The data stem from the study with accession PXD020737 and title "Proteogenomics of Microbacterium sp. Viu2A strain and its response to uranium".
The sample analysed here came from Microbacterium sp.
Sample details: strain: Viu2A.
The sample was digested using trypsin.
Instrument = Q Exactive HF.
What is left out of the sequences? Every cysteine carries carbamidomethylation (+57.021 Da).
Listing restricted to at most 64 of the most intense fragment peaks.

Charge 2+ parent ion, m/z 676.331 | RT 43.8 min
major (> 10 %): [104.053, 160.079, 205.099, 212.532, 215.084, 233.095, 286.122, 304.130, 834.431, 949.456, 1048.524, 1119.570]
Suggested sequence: MTAVDGTETISAR
Confidence: 0.90
Modified residues: none
Theoretical neutral mass: 1350.6449 Da
Matched intensity: 87%
Bond coverage: 4 of 12
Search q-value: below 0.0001
Order taken from the database: M1-T2, G6-R13
Matched peaks:
949.456  y9
834.431  y8
286.122  b3-H2O
215.084  b2-H2O
1119.570  y11
205.099  a2
1048.524  y10
233.095  b2
304.130  b3
104.053  imm(M)